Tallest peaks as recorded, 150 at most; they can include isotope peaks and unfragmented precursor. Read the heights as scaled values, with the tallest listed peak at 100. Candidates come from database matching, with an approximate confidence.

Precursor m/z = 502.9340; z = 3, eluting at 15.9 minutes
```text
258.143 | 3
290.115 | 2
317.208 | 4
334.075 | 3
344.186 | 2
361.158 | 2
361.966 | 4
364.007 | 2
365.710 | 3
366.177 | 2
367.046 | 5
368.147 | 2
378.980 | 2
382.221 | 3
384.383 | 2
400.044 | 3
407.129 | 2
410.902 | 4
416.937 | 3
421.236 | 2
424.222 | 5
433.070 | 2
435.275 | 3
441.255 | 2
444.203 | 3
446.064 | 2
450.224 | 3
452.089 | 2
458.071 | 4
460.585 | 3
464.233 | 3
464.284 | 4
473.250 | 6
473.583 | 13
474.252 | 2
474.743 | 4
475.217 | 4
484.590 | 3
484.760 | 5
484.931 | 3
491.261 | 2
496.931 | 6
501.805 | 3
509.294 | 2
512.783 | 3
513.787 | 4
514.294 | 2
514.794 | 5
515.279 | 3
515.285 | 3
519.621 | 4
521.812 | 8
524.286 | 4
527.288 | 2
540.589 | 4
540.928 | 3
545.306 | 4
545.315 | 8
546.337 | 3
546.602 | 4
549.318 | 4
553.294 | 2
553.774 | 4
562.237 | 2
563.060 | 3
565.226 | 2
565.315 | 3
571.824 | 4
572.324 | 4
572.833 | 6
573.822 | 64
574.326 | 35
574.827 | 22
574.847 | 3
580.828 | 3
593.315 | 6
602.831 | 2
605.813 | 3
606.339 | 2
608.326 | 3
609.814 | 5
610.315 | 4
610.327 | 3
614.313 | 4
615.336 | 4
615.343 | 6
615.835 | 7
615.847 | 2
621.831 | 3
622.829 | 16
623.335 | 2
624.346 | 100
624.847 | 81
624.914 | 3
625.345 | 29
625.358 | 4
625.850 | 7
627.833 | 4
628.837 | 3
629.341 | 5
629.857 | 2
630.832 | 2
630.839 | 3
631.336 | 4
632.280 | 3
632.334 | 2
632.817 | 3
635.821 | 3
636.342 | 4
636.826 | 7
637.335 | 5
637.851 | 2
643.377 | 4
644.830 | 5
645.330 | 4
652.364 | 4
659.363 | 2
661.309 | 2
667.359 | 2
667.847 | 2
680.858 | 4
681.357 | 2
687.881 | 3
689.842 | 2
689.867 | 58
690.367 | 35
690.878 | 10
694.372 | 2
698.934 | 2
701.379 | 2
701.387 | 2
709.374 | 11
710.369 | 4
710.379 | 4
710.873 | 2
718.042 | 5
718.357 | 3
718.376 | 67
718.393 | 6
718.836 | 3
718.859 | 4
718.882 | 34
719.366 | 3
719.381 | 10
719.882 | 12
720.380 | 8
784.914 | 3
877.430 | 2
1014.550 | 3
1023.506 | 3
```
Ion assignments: y7^2+ at 435.275, y9^2+ +YG at 545.315, y10^2+ +G at 573.822, y11^2+ +T at 624.346, y12^2+ +M at 689.867, y13^2+ +G at 718.376, b4 at 361.158, b12^2+ at 644.830, b13^2+ +I at 701.379, y10-NH3^2+ at 565.315, y11-H2O^2+ at 615.343, y11-NH3^2+ at 615.835, y12-H2O^2+ at 680.858, y13-H2O^2+ at 709.374, b12-H2O^2+ at 635.821, precursor-H2O^3+ at 496.931, int GMT at 290.115, int PRQ at 382.221, y10^2+ isotope at 574.326, y10^2+ 2nd isotope at 574.827, y11-H2O^2+ isotope at 615.847, y11^2+ isotope at 624.847, y11^2+ 2nd isotope at 625.345, y11^2+ 3rd isotope at 625.850, b12^2+ isotope at 645.330, y12-H2O^2+ isotope at 681.357, y12^2+ isotope at 690.367
Sequences that fit:
- AGMTGYGRPRQIIS - 99%
Modifications: none | Chemical formula: C64H107N21O19S | Theoretical neutral mass: 1505.7773 Da | Mass error: +1.9 ppm | Backbone bonds with an ion: 8 of 13 | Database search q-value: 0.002 | Neutral mass: 1505.780 Da | Residues whose order the peaks leave open: Y6-G7, R8-I12

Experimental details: The specimen is from Mus musculus. Sample details: material: kidney; extract: endogenous peptide extract. Enzyme: none (no digestion step). Instrument | timsTOF HT.